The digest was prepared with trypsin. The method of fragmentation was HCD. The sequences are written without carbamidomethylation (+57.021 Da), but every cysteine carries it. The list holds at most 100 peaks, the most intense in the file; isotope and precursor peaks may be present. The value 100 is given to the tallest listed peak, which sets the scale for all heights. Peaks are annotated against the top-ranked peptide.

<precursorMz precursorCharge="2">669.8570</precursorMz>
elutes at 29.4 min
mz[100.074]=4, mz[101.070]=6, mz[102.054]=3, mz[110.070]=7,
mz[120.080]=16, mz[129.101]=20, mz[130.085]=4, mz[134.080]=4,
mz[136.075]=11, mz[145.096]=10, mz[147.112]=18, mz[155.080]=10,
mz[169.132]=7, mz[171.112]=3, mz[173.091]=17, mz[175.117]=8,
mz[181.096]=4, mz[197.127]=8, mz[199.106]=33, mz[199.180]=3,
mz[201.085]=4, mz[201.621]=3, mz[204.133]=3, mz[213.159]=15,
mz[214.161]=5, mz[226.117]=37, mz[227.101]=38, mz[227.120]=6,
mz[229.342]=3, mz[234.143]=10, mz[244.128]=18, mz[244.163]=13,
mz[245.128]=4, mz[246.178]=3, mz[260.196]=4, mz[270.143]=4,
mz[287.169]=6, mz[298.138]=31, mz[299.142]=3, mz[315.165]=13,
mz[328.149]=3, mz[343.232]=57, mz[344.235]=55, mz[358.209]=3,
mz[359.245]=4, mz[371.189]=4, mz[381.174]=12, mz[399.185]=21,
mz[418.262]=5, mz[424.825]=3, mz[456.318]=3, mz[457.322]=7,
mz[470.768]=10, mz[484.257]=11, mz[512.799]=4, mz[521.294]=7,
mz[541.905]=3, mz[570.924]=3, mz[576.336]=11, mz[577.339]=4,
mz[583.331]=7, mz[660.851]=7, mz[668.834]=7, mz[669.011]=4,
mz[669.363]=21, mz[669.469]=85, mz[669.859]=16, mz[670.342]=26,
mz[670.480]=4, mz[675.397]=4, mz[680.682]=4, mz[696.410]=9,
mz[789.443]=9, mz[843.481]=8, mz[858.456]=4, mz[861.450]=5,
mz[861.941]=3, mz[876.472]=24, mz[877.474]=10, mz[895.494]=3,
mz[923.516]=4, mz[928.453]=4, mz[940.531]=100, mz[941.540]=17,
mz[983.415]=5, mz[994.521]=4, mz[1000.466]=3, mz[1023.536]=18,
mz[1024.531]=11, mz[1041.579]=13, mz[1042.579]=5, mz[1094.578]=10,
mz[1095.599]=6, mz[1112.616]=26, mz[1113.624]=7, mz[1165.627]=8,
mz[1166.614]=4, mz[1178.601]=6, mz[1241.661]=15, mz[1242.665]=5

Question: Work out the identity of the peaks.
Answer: 175.12 (y1), 484.26 (y4), 583.33 (y5), 696.41 (y6), 843.48 (y7), 940.53 (y8), 470.77 (y8 2+), 1041.58 (y9), 521.29 (y9 2+), 1112.62 (y10), 1241.66 (y11), 227.10 (b2), 298.14 (b3), 399.19 (b4), 923.52 (y8-NH3), 1095.60 (y10-NH3), 381.17 (b4-H2O), 199.11 (a2), 270.14 (a3), 371.19 (a4), 660.85 (precursor-H2O 2+), 669.86 (precursor 2+), 171.11 (int VA), 201.09 (int EA), 213.16 (int LV), 245.13 (int PF), 358.21 (int PFL), 102.05 (E immonium), 110.07 (H immonium), 120.08 (F immonium), 214.16 (int LV isotope), 299.14 (b3 isotope), 941.54 (y8 isotope), 1042.58 (y9 isotope), 1113.62 (y10 isotope), 1242.67 (y11 isotope)

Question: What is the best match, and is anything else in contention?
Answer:
* PEATPFLVAHTR: confident
Likely co-fragmented peptide: ATAAFSNVGTAISK, charge 2, m/z 669.35; its peaks: 147.11 (y1), 173.09 (b2), 234.14 (y2), 244.13 (b3), 315.17 (b4), 418.26 (y4), 576.34 (y6), 675.40 (y7), 789.44 (y8), 876.47 (y9), 1023.54 (y10), 1094.58 (y11)